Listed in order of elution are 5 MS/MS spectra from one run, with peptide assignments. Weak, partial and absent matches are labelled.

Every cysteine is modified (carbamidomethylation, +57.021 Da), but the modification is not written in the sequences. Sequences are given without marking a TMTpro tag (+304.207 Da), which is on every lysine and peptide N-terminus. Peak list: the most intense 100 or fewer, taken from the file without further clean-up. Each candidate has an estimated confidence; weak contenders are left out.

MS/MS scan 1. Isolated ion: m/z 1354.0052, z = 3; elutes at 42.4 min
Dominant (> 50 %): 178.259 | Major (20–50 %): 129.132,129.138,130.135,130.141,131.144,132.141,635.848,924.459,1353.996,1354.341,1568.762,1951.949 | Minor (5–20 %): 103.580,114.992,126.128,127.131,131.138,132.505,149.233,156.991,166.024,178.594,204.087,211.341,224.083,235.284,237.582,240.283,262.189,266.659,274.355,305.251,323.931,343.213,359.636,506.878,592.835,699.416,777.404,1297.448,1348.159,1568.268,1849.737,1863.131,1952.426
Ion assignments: 130.135 [reporter ion] | 132.141 [reporter ion] | 635.848 [y(13) 2+] | 924.459 [b(6)] | 130.141 [reporter ion] | 129.132 [reporter ion] | 131.144 [reporter ion] | 129.138 [reporter ion] | 1568.762 [y(33) 2+ iso1] | 699.416 [y(7)] | 131.138 [reporter ion] | 777.404 [y(16) 2+] | 1568.268 [y(33) 2+] | 1348.159 [y(29) 2+] | 126.128 [reporter ion] | 127.131 [reporter ion]
Candidates, best first:
1. SSSTQEPSQQPASSGASPLSASEGPESPGSSRPSVAGLR picked at isotope +1 (confidence 60%)

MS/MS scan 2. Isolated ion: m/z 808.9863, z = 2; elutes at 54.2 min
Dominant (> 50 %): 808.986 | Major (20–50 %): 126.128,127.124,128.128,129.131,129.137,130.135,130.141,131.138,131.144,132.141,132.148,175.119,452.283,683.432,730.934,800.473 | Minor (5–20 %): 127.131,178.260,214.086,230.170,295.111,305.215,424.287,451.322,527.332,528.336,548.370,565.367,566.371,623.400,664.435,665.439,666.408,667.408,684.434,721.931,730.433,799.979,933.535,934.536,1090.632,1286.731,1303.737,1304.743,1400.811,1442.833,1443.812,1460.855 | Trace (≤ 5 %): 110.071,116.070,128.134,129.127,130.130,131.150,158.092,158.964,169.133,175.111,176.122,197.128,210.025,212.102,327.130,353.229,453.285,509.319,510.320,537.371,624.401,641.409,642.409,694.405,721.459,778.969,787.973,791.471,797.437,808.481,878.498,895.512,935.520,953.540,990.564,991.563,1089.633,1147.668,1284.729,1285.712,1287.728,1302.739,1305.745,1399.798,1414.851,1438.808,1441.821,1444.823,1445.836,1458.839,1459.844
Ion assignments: 808.986 [p 2+ iso1] | 130.135 [reporter ion] | 175.119 [y(1)] | 129.137 [reporter ion] | 129.131 [reporter ion] | 130.141 [reporter ion] | 800.473 [p-NH3 2+ iso1] | 131.138 [reporter ion] | 128.128 [reporter ion] | 127.124 [reporter ion] | 131.144 [reporter ion] | 452.283 [b(1)] | 126.128 [reporter ion] | 132.141 [reporter ion] | 683.432 [y(6)] | 132.148 [reporter ion] | 127.131 [reporter ion] | 565.367 [b(2)] | 684.434 [y(6) iso1] | 799.979 [p-NH3 2+] | 934.536 [b(6) iso1] | 305.215 [cleaved tag] | 666.408 [y(6)-NH3] | 664.435 [b(3)] | 933.535 [b(6)] | 665.439 [b(3) iso1] | 566.371 [b(2) iso1] | 667.408 [y(6)-NH3 iso1] | 1090.632 [b(8) iso1] | 424.287 [a(1)] | 453.285 [b(1) iso1] | 1089.633 [b(8)] | 537.371 [a(2)] | 128.134 [reporter ion] | 808.481 [p 2+] | 130.130 [reporter ion] | 721.459 [b(4)] | 169.133 [internal-VP-CO] | 1147.668 [y(11)-NH3] | 131.150 [reporter ion] | 990.564 [b(7)] | 327.130 [internal-GPDG] | 991.563 [b(7) iso1] | 129.127 [reporter ion] | 895.512 [y(8)] | 158.092 [y(1)-NH3] | 197.128 [internal-VP] | 353.229 [internal-PVR] | 176.122 [y(1) iso1]
Candidates, best first:
1. FLVGPDGVPVRR picked at isotope +1 (confidence 99%)
Monoisotopic mass: 1614.9531 Da
Bonds covered: 8 of 11

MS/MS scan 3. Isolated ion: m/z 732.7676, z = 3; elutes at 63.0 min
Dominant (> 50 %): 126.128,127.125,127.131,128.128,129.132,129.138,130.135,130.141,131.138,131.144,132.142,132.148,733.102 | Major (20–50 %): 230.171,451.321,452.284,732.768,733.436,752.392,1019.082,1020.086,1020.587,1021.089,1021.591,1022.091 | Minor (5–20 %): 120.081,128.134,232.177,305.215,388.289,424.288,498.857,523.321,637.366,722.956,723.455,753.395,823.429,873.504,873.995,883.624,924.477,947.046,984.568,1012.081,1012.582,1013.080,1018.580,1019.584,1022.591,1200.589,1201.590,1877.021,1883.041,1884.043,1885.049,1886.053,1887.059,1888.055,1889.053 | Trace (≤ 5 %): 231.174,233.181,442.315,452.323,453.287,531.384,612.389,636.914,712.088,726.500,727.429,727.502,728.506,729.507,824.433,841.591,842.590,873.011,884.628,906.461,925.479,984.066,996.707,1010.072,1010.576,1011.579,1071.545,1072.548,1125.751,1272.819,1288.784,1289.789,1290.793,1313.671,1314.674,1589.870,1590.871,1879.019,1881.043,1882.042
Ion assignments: 127.125 [reporter ion] | 130.135 [reporter ion] | 131.138 [reporter ion] | 129.138 [reporter ion] | 127.131 [reporter ion] | 128.128 [reporter ion] | 129.132 [reporter ion] | 126.128 [reporter ion] | 132.142 [reporter ion] | 130.141 [reporter ion] | 132.148 [reporter ion] | 131.144 [reporter ion] | 451.321 [y(1)] | 752.392 [b(4)] | 732.768 [p 3+] | 452.284 [b(1)] | 305.215 [cleaved tag] | 753.395 [b(4) iso1] | 883.624 [y(2)] | 523.321 [b(2)] | 924.477 [b(6)] | 128.134 [reporter ion] | 823.429 [b(5)] | 1200.589 [b(8)] | 722.956 [y(7) 2+] | 424.288 [a(1)] | 120.081 [F immonium] | 1201.590 [b(8) iso1] | 723.455 [y(7) 2+ iso1] | 637.366 [b(3)] | 498.857 [y(3) 2+] | 925.479 [b(6) iso1] | 996.707 [y(3)] | 452.323 [y(1) iso1] | 1314.674 [b(9) iso1] | 453.287 [b(1) iso1] | 1313.671 [b(9)] | 1071.545 [b(7)] | 1125.751 [y(4)] | 1272.819 [y(5)] | 442.315 [y(2) 2+] | 884.628 [y(2) iso1] | 636.914 [y(5) 2+] | 873.011 [y(10) 2+] | 906.461 [b(6)-H2O] | 824.433 [b(5) iso1] | 1072.548 [b(7) iso1]
Candidates, best first:
1. FANDATFEIKK (confidence 99%)
Monoisotopic mass: 2195.2772 Da
Bonds covered: 10 of 10

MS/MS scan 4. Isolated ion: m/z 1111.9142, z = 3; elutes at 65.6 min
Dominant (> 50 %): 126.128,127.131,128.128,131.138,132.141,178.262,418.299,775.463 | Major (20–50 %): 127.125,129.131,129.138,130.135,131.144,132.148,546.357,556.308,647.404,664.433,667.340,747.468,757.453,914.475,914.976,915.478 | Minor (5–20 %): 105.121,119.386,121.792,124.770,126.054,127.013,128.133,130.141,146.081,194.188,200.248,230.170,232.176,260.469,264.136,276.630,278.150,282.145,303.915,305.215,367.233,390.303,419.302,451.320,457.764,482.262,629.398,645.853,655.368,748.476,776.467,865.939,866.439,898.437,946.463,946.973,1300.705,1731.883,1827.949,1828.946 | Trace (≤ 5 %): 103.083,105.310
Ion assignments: 775.463 [b(4)] | 126.128 [reporter ion] | 128.128 [reporter ion] | 127.131 [reporter ion] | 131.138 [reporter ion] | 132.141 [reporter ion] | 418.299 [b(1)] | 914.976 [y(13)-CH4SO 2+ iso1] | 131.144 [reporter ion] | 127.125 [reporter ion] | 132.148 [reporter ion] | 129.131 [reporter ion] | 129.138 [reporter ion] | 647.404 [b(3)] | 546.357 [b(2)] | 914.475 [y(13)-CH4SO 2+] | 915.478 [y(13)-CH4SO 2+ iso2] | 747.468 [a(4)] | 130.135 [reporter ion] | 757.453 [b(4)-H2O] | 776.467 [b(4) iso1] | 1828.946 [y(13)-CH4SO iso1] | 282.145 [internal-PPS] | 130.141 [reporter ion] | 457.764 [y(4) 2+] | 305.215 [cleaved tag] | 451.320 [y(1)] | 390.303 [a(1)] | 946.463 [y(13) 2+] | 482.262 [internal-PPSLS] | 1827.949 [y(13)-CH4SO] | 128.133 [reporter ion] | 1300.705 [y(8)] | 264.136 [internal-PPS-H2O] | 419.302 [b(1) iso1] | 748.476 [a(4) iso1] | 629.398 [b(3)-H2O]
Candidates, best first:
1. LQTQPPSLSGQPPM[Oxidation]YSGTLDCFRK picked at isotope +1 (confidence 75%)
2. LQTQPPSLSGQP[Oxidation]PMYSGTLDCFRK picked at isotope +1 (confidence 5%)
3. LQTQPPSLSGQPP[Oxidation]MYSGTLDCFRK picked at isotope +1 (confidence 5%)

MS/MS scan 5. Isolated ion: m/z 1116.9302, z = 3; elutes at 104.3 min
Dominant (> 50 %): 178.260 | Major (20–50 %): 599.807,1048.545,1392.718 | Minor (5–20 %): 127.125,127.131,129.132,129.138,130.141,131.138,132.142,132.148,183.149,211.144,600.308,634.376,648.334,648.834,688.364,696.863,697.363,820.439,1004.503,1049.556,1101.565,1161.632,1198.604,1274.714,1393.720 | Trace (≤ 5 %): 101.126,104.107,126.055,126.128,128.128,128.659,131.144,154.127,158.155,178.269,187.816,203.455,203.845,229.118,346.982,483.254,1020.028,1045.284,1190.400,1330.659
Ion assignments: 1392.718 [y(13)] | 1048.545 [b(7)] | 599.807 [y(11) 2+] | 696.863 [y(13) 2+] | 697.363 [y(13) 2+ iso1] | 600.308 [y(11) 2+ iso1] | 648.334 [y(12) 2+] | 127.125 [reporter ion] | 1198.604 [y(11)] | 820.439 [b(5)] | 1161.632 [b(8)] | 131.138 [reporter ion] | 1393.720 [y(13) iso1] | 183.149 [internal-PL-CO] | 634.376 [b(3)] | 211.144 [internal-PL] | 130.141 [reporter ion] | 1274.714 [b(9)] | 688.364 [y(6)] | 1004.503 [y(9)] | 129.132 [reporter ion] | 129.138 [reporter ion] | 127.131 [reporter ion] | 648.834 [y(12) 2+ iso1] | 1049.556 [b(7) iso1] | 132.142 [reporter ion] | 1101.565 [y(10)] | 132.148 [reporter ion] | 131.144 [reporter ion] | 126.128 [reporter ion] | 128.128 [reporter ion] | 229.118 [internal-LD]
Candidates, best first:
1. TLDGELDLLEQDPLVPPPPSQTPLSTDR picked at isotope +1 (confidence 90%)
Monoisotopic mass: 3346.7469 Da
Bonds covered: 11 of 27

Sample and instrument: The sample was prepared from Mus musculus. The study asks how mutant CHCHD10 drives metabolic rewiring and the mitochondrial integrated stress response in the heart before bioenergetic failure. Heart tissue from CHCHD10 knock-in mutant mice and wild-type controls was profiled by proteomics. Experimental condition: material: heart. Peptides were produced with trypsin as the protease. Fragment spectra were generated by HCD and measured on Orbitrap Fusion Lumos.